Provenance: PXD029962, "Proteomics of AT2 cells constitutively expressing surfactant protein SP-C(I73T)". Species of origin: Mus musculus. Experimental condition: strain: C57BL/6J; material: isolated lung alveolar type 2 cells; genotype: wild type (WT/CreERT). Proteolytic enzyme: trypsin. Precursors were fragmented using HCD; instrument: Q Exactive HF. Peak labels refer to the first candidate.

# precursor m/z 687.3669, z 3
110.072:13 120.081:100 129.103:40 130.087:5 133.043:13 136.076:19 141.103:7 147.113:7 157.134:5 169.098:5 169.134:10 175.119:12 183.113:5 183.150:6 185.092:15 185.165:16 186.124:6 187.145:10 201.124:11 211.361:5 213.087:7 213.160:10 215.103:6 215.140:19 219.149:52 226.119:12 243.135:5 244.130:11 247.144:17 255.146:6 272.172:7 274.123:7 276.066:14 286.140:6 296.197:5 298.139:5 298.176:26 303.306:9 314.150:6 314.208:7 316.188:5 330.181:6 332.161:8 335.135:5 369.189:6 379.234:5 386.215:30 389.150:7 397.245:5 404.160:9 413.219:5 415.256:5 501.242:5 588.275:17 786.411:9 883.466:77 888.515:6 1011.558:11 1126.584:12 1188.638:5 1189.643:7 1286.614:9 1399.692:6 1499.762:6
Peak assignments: Imm-F = 120.08, y8+ = 883.47, a2+ = 219.15, y3+ = 386.22, int. TTL-H2O = 298.18, int. TL = 215.14, b2+ = 247.14, y5+ = 588.28, int. LV-CO = 185.17, int. C[Carbamidomethyl]D = 276.07, Imm-C(cam) = 133.04, y10+ = 1126.58, y1+ = 175.12, int. DK = 244.13, y9+ = 1011.56, int. LV = 213.16, int. TL-CO = 187.15, int. C[Carbamidomethyl]DK = 404.16, y7+ = 786.41, y11+ = 1286.61, y2+ = 272.17, int. TLV = 314.21, int. LC[Carbamidomethyl] = 274.12, int. LC[Carbamidomethyl]D = 389.15, y2-NH3+ = 255.15, y3-NH3+ = 369.19, y12+ = 1399.69, b3-H2O+ = 330.18, int. TTL = 316.19, y4+ = 501.24, int. TTLV = 415.26, int. PVV = 296.20
Likeliest peptide: VFTTLVLC[Carbamidomethyl]DKPVVSDNPR (99%)
Formula: C91H150N24O28S | Intensity explained: 67% | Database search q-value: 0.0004 | Measured neutral mass: 2059.079 Da | Order not shown by the fragments: V1-F2, T3-V6